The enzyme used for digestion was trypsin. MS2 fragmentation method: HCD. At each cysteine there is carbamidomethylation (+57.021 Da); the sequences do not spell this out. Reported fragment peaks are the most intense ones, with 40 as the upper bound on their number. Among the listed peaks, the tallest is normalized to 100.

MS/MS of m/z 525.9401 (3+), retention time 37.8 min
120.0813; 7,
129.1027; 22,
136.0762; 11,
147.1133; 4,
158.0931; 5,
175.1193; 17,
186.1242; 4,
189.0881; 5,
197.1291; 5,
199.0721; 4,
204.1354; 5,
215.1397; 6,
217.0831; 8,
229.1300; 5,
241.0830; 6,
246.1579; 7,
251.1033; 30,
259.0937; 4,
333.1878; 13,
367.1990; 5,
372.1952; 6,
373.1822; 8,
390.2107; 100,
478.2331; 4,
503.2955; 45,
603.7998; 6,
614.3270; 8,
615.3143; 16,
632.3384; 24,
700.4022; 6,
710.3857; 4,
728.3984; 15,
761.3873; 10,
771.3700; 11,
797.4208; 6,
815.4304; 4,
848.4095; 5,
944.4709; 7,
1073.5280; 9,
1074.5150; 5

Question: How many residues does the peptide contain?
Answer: It contains 16 residues.

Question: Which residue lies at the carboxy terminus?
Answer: Arginine (R)

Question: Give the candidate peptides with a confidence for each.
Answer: KLN[+0.9840]SGGGLSEELGSAR - 99%

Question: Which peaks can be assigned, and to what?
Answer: 390.2107 (y4+), 503.2955 (y5+), 632.3384 (y6+), 175.1193 (y1+), 615.3143 (b7+), 728.3984 (b8+), 333.1878 (y3+), 761.3873 (y7+), 1073.5280 (b11+), 217.0831 (internal-SE), 373.1822 (y4-NH3+), 614.3270 (y6-H2O+), 246.1579 (y2+), 944.4709 (b10+), 700.4022 (a8+), 797.4208 (b9-H2O+), 241.0830 (internal-EE-H2O), 372.1952 (y4-H2O+), 848.4095 (y8+), 158.0931 (y1-NH3+), 229.1300 (y2-NH3+), 189.0881 (internal-SE-CO), 259.0937 (internal-EE), 710.3857 (b8-H2O+), 815.4304 (b9+), 199.0721 (internal-SE-H2O)